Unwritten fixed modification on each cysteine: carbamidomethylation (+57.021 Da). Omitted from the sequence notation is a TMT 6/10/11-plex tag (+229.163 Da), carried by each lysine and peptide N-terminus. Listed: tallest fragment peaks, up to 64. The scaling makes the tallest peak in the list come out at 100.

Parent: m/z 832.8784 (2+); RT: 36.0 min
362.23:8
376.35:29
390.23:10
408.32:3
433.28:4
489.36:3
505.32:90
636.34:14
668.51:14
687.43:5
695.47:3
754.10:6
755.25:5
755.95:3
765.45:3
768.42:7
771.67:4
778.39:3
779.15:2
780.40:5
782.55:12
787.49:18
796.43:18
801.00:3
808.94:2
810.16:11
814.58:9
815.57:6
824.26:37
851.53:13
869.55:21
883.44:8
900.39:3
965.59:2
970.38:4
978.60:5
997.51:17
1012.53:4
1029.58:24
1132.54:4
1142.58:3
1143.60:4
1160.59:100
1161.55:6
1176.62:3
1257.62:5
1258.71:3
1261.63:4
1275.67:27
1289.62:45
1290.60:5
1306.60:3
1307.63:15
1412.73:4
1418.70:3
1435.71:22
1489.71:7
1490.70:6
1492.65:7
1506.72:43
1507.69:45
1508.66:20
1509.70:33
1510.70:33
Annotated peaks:
y1+ 376.35
y3+ 668.51
y4+ 782.55
y5+ 869.55
y6+ 1029.58
y7+ 1160.59
y8+ 1275.67
b1+ 390.23
b3+ 636.34
b4+ 796.43
b5+ 883.44
b6+ 997.51
b8+ 1289.62
y4-NH3+ 765.45
y5-H2O+ 851.53
y6-NH3+ 1012.53
y8-H2O+ 1257.62
b4-H2O+ 778.39
a1+ 362.23
a4+ 768.42
a7+ 1132.54
a8+ 1261.63
b2+ or y2+ 505.32
prec-H2O++ 824.26
y7+ 13C 1161.55
b8+ 13C 1290.60
Possible identities: {"CDMCSNYEK": "very strong, 99%"}
Theoretical neutral mass: 1663.7410 Da; Mass error: +0.8 ppm; Explained intensity: 60%; Bond coverage: 7 of 8; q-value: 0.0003; Species: Homo sapiens; Neutral mass: 1663.742 Da; Order not fixed by the main ion series: Y7-E8

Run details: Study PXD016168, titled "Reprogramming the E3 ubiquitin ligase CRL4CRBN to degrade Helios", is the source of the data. Material from Homo sapiens was analysed. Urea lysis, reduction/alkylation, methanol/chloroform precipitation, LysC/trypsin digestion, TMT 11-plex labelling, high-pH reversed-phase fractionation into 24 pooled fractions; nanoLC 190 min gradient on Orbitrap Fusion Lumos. The sample: run type: fraction series; strain: Jurkat; material: cells; health: T-cell acute lymphoblastic leukemia cell line; time: 4 hours; tmt channels: vehicle (DMSO) x3, ALV1 1 µM, ALV2 1 µM; fraction: 13. The sample was digested using trypsin. The instrument was Orbitrap Fusion Lumos, and the fragmentation method was CID. Fragment tolerance: 0.5 m/z.